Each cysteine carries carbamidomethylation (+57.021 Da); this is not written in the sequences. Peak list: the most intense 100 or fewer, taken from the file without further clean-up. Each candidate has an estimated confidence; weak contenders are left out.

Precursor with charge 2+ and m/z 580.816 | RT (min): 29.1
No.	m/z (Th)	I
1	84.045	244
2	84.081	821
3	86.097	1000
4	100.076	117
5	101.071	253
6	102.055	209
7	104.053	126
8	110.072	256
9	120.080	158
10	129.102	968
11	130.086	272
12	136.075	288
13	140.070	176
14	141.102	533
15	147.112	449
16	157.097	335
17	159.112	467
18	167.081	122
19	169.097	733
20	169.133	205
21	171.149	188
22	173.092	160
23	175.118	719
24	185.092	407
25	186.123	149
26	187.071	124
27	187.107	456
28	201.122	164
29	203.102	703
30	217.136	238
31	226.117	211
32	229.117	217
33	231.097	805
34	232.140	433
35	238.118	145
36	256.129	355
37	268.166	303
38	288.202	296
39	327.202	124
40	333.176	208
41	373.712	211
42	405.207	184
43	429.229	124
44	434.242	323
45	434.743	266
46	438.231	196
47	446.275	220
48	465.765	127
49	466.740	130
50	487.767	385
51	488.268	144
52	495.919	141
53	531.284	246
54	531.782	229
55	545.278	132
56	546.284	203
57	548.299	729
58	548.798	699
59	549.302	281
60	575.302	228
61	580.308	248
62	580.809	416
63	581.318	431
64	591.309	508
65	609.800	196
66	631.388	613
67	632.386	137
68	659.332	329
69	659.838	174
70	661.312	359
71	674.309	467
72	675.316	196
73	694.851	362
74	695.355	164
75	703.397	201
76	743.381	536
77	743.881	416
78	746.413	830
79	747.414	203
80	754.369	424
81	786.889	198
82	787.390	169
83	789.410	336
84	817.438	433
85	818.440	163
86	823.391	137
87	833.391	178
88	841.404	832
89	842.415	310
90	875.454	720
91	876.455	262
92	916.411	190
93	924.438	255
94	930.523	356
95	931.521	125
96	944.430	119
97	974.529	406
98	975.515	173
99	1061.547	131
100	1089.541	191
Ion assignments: 86.097 [immonium L/I] | 129.102 [y1-H2O] | 84.081 [immonium K-NH3] | 231.097 [b2] | 203.102 [a2] | 147.112 [y1] | 817.438 [y7] | 580.809 [precursor++] | 930.523 [y8] | 130.086 [y1-NH3] | 84.045 [immonium E-H2O] | 575.302 [y5] | 102.055 [immonium E] | 333.176 [y3] | 703.397 [y6] | 818.440 [y7 isotope] | 465.765 [y8++] | 931.521 [y8 isotope]
Top hit: TEINKLEADK
Reliability: 0.90
PTMs: none; Calculated mass: 1159.6085 Da; Intensity explained: 24%; Bond coverage: 6 of 9; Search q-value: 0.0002; Protein match: V-type proton ATPase subunit C (MEDL_39104, A0A8S3T543); Location: 233-242

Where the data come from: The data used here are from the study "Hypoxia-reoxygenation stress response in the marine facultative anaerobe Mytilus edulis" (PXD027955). The biological source of the sample is Mytilus edulis. Sample conditions: material: digestive gland mitochondria; extract: phosphoprotein enrichment; treatment: hypoxia-reoxygenation (10 min anoxia, 15 min reoxygenation). The protease here was trypsin. Tandem mass spectra were obtained on Q Exactive.